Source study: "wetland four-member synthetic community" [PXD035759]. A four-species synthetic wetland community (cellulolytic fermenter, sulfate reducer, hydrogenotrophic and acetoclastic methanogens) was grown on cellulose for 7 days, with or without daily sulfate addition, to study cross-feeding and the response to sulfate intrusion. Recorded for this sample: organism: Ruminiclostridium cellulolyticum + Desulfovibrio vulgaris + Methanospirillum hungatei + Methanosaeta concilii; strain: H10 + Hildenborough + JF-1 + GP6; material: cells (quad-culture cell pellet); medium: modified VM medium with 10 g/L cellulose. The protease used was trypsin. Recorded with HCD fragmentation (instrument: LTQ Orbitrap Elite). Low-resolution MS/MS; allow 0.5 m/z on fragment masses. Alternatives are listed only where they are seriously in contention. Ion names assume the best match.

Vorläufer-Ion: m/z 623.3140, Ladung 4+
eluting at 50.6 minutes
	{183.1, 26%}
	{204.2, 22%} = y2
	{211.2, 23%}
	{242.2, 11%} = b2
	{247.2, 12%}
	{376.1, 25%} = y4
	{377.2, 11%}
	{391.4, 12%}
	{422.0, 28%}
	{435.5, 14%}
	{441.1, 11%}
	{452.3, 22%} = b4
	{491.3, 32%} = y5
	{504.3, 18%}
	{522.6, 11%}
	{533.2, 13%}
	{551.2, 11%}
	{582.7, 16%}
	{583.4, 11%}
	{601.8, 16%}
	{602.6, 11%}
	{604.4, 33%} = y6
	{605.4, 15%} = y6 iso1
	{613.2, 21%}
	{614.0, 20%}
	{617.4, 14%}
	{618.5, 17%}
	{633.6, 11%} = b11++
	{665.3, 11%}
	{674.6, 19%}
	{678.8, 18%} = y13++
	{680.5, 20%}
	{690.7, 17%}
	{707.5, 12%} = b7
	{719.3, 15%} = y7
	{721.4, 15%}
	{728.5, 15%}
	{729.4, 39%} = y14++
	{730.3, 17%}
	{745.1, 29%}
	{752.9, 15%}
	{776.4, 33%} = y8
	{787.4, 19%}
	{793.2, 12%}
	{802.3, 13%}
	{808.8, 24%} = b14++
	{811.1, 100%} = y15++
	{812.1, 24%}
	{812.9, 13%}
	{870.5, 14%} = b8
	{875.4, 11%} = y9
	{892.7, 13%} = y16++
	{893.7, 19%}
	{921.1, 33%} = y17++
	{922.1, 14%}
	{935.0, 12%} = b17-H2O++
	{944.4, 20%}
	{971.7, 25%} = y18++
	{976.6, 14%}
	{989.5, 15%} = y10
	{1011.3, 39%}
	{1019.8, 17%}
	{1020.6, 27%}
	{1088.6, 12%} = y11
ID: LKPLPTGYYTMHVNVGDLDGDGK
Probability: 99%
Modifications: none | Molecular formula: C111H172N28O35S | Cleavages seen: 18 of 22 | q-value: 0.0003 | Source protein: cellulase (Ccel_0417, B8I5Y4) | Organism: Ruminiclostridium cellulolyticum | Precursor neutral mass: 2489.227 Da